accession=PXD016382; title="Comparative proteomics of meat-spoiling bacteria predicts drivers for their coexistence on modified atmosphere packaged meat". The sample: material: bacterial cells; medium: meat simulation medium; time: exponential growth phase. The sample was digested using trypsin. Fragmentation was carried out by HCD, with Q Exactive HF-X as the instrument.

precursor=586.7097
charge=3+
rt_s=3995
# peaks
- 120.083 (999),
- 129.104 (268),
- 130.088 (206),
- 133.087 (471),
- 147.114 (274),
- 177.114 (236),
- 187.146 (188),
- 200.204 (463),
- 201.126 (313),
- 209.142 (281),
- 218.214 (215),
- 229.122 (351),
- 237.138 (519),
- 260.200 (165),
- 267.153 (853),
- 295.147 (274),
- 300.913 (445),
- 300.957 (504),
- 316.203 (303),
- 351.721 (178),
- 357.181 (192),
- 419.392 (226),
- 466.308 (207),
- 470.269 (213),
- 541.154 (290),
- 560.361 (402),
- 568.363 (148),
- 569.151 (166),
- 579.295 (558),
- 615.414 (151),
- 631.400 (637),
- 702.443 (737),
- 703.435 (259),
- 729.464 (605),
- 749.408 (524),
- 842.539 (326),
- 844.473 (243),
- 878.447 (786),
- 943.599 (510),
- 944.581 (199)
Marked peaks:
mz,ion
147.114,y1 +K
260.200,y2 +I
187.146,y3(2+) +L
615.414,y5 +EL
729.464,y6 +N
842.539,y7 +I
943.599,y8 +T
237.138,b2 +HV
560.361,b5 +PLL
631.400,b6 +A
316.203,b6(2+)
702.443,b7 +A
351.721,b7(2+)
129.104,y1-H2O
130.088,y1-NH3
209.142,a2
357.181,internal INE
466.308,internal PLLAA
470.269,internal INEL
Plausible peptides:
  HVPLLAALTINELLIK (confidence 99%)
Molecular formula: C83H144N20O21; Error: +14.6 ppm; Matched intensity: 43%; Bond coverage: 11 of 15; Measured neutral mass: 1757.107 Da